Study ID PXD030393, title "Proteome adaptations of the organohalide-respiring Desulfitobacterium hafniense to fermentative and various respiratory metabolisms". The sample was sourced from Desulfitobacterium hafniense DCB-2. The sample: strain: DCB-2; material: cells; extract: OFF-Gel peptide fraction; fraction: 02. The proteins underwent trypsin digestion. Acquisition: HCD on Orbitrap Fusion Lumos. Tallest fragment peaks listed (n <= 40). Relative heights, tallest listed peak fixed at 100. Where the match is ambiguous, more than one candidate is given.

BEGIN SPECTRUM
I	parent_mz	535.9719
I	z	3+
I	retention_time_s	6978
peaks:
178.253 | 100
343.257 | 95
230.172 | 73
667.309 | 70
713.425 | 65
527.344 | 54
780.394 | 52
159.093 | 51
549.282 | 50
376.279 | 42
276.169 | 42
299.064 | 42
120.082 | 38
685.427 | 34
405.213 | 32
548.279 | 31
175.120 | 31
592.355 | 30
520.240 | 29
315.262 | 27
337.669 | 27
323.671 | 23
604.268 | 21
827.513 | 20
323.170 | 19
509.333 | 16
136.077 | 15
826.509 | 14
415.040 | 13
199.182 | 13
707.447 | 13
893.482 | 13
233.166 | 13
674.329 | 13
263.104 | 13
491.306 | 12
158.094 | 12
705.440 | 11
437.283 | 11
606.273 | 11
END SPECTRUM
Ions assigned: {"y1": 175.120, "y2": 276.169, "y3": 405.213, "y4": 520.240, "y5": 667.309, "y6": 780.394, "y7": 893.482, "b1": 343.257, "b3": 527.344, "b4": 713.425, "b5": 826.509, "y1-NH3": 158.094, "b3-H2O": 509.333, "a1": 315.262, "a4": 685.427, "int. FD": 263.104, "Imm-F": 120.082, "Imm-W": 159.093, "tag ion": 230.172}
Possible sequences:
* [TMT6plex]-IPSWIIFDETR: firm
Modified residues: a TMT 6/10/11-plex tag on the N-terminus
Mass error: +10.8 ppm
Matched intensity: 59%
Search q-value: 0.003
Protein: Fumarate reductase/succinate dehydrogenase flavoprotein domain protein (Dhaf_2538, B8FUF1)
Protein positions: 414-424
Taxon: Desulfitobacterium hafniense
Observed mass: 1604.894 Da